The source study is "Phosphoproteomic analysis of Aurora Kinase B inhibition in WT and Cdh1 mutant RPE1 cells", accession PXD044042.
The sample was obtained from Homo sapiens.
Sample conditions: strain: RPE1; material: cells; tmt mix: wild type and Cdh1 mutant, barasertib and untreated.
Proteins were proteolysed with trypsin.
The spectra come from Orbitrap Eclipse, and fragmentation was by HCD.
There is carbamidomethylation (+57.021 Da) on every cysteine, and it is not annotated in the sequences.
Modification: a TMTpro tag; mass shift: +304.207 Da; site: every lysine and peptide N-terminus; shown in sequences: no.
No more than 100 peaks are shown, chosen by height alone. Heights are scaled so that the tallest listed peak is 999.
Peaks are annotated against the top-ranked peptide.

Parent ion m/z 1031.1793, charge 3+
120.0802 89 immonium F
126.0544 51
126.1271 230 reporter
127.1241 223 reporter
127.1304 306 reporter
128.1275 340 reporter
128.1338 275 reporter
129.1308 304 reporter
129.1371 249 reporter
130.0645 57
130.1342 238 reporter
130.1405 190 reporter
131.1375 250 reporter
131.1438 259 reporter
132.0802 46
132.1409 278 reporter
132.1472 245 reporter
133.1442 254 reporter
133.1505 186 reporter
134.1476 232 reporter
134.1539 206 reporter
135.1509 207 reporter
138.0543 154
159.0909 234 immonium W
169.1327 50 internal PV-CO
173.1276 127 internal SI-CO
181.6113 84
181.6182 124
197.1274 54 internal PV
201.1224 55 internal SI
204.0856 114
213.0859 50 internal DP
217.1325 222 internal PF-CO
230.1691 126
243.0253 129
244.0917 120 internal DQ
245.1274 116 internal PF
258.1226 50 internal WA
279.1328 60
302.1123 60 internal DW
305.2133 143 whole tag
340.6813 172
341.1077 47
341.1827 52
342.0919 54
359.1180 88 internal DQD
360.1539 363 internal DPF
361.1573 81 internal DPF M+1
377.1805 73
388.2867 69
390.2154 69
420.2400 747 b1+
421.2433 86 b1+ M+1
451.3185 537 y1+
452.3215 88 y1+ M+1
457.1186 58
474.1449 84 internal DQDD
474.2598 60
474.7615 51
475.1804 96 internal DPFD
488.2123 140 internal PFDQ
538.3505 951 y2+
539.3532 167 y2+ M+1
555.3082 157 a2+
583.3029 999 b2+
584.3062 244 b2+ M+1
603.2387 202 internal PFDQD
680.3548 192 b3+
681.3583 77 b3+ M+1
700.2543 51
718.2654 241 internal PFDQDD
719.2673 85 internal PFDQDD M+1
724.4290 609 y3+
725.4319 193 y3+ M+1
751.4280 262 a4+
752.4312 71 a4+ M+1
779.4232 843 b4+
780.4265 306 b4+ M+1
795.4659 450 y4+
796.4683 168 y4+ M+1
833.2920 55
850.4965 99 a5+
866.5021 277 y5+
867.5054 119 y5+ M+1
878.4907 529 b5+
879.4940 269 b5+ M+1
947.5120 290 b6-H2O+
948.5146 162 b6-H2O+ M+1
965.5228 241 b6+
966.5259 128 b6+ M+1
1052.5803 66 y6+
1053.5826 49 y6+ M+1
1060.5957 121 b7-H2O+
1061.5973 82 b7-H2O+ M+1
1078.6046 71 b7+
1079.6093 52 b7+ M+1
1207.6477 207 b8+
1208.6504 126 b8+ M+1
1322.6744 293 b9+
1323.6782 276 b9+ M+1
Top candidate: DYPVVSIEDPFDQDDWAAWSK
Estimated confidence: confident, 99%
Competing matches: n/a
Elemental formula: C130[13C]14H205N27[15N]4O44 | Mass error: +1.7 ppm | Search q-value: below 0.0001 | Protein: Gamma-enolase (ENO2, P09104) | Species: Homo sapiens | Measured neutral mass: 3090.516 Da | Residues whose order the peaks leave open: P10-D15